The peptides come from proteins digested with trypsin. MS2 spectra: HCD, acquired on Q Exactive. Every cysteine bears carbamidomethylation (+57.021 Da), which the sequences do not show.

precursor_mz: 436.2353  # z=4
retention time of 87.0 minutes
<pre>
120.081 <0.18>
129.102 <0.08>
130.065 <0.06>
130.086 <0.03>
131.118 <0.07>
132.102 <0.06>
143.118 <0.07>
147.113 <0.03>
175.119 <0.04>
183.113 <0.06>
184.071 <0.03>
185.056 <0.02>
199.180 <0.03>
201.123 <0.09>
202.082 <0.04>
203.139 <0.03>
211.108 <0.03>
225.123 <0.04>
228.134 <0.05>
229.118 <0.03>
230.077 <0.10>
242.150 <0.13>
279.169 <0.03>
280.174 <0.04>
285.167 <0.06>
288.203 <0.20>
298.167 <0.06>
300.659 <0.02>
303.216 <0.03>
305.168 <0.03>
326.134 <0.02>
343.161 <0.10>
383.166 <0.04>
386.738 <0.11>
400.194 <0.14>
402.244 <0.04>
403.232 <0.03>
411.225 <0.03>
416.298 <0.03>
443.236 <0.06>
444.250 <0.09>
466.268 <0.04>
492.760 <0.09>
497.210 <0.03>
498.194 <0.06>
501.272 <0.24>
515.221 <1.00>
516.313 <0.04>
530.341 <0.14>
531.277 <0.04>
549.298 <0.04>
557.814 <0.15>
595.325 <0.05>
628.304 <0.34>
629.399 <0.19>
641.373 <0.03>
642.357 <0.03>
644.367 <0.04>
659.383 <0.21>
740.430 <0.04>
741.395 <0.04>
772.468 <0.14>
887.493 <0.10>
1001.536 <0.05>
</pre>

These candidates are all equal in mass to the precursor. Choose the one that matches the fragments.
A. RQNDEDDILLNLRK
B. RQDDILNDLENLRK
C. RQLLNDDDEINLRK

RQDDILNDLENLRK (B). Matched b and y ions: 5 for A, 17 for B and 9 for C.

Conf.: secure, 99%
Peak assignments: y1-H2O+ = 129.102, y1-NH3+ = 130.086, y1+ = 147.113, internal-DI-CO = 201.123, internal-ND-CO = 202.082, internal-LN = 228.134, internal-DI = 229.118, internal-ND = 230.077, b2+ = 285.167, y2+ = 303.216, internal-LND = 343.161, b3-NH3+ = 383.166, y6++ = 386.738, b3+ = 400.194, y3+ = 416.298, y7++ = 444.250, y8-NH3++ = 492.760, b4-H2O+ = 497.210, b4-NH3+ = 498.194, y8++ = 501.272, b4+ = 515.221, y4+ = 530.341, y9-NH3++ = 549.298, y9++ = 557.814, b5+ = 628.304, y5-H2O+ = 641.373, y5-NH3+ = 642.357, y5+ = 659.383, b6+ = 741.395, y6+ = 772.468, y7+ = 887.493, y8+ = 1001.536